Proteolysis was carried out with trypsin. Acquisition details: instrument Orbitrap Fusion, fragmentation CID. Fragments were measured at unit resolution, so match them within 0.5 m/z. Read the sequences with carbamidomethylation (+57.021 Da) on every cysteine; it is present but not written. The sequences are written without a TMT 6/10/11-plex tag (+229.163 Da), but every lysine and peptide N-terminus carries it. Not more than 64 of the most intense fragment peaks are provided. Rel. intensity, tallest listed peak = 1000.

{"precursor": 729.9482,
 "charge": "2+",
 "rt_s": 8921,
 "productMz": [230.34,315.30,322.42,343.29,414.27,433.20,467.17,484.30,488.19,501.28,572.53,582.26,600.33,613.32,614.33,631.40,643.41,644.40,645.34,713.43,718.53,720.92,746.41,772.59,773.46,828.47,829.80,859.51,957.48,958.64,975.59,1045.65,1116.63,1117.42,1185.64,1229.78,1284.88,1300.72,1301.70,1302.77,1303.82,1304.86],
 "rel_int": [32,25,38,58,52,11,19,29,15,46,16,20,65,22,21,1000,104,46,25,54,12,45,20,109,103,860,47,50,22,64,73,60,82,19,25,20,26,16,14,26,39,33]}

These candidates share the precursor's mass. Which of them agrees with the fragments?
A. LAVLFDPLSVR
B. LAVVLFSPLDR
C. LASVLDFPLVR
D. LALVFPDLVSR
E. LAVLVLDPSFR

C = LASVLDFPLVR. Count of matched b and y ions: 7 for A, 5 for B, 16 for C, 7 for D and 6 for E.

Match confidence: 99%
Annotated peaks: 315.30: a1, 343.29: b1, 414.27: b2, 484.30: y4, 501.28: b3, 600.33: b4, 613.32: y5-H2O, 631.40: y5, 713.43: b5, 720.92: prec-H2O 2+, 746.41: y6, 828.47: b6, 859.51: y7, 957.48: b7-H2O, 958.64: y8, 975.59: b7, 1045.65: y9, 1116.63: y10, 1185.64: b9, 1284.88: b10